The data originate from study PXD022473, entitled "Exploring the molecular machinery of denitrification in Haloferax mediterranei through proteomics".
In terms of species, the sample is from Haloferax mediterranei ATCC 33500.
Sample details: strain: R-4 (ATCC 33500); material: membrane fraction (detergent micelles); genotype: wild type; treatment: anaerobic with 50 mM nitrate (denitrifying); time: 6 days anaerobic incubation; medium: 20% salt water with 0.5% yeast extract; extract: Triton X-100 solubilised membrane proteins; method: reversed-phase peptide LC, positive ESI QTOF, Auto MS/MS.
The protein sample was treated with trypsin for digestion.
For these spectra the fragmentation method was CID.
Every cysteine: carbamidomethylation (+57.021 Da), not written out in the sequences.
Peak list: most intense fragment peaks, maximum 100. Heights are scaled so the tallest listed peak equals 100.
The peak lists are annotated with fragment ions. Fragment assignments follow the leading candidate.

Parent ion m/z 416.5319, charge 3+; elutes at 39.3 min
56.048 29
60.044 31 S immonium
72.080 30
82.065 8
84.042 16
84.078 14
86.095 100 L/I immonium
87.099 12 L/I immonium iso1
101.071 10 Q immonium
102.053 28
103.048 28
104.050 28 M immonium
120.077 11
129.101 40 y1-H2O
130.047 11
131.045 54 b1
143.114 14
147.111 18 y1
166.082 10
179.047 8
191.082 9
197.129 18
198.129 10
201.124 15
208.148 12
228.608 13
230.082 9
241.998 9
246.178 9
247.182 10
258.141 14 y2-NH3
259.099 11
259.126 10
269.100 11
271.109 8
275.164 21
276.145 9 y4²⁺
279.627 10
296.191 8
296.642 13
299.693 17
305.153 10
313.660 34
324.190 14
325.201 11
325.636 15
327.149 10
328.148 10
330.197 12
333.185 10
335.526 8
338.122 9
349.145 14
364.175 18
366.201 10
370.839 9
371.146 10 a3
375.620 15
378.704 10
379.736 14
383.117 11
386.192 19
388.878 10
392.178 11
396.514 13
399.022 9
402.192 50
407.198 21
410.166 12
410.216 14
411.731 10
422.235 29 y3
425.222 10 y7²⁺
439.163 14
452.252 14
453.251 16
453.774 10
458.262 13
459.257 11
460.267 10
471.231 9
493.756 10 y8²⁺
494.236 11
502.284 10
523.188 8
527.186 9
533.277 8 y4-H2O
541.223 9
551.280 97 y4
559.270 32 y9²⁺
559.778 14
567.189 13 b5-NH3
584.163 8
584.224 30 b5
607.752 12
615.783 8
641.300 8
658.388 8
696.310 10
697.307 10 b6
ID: (carb)-SMHQGIEFQK, probability 75%
Precursor neutral mass: 1246.574 Da